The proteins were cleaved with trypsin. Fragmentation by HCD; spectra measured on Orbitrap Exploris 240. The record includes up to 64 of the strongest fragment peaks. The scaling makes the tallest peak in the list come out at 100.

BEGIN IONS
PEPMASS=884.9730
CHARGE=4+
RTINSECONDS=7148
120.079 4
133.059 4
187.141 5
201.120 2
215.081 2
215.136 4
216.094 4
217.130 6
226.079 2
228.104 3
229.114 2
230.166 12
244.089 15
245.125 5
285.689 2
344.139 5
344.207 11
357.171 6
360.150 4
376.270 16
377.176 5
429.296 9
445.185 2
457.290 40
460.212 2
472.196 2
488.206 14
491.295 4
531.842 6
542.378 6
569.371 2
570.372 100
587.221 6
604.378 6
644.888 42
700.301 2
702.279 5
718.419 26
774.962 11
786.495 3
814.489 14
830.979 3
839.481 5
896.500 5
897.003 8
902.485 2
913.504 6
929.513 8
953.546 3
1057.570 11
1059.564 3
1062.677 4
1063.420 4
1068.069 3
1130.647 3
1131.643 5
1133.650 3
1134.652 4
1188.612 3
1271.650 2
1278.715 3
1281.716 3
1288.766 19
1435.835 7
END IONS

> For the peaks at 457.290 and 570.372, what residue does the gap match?
Here the gap is 113.082, a match for leucine or isoleucine (L/I) with its residue mass of 113.084.

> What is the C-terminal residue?
K, lysine.

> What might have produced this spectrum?
(tmt)-NIIPFDQMTIDDLNEIFPETK(tmt)LDK(tmt) (confident, 99%)

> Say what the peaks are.
376.270 [y1] | 491.295 [y2] | 604.378 [y3] | 1062.677 [y5] | 531.842 [y5(2+)] | 1288.766 [y7] | 644.888 [y7(2+)] | 1435.835 [y8] | 718.419 [y8(2+)] | 774.962 [y9(2+)] | 839.481 [y10(2+)] | 896.500 [y11(2+)] | 1068.069 [y14(2+)] | 344.207 [b1] | 457.290 [b2] | 570.372 [b3] | 814.489 [b5] | 929.513 [b6] | 1057.570 [b7] | 1188.612 [b8] | 1059.564 [y14-17(2+)] | 1271.650 [b9-18] | 429.296 [a2] | 542.378 [a3] | 786.495 [a5] | 187.141 [int. TI-28] | 201.120 [int. ID-28] | 215.136 [int. TI] | 216.094 [int. DQ-28] | 217.130 [int. PF-28] | 229.114 [int. ID] | 244.089 [int. DQ] | 245.125 [int. PF] | 344.139 [int. IDD] | 357.171 [int. LNE] | 360.150 [int. PFD] | 445.185 [int. TIDD] | 472.196 [int. DLNE] | 488.206 [int. PFDQ] | 913.504 [int. PETK(tmt)LD] | 120.079 [F immonium] | 230.166 [tag ion] | 897.003 [y11(2+) iso1]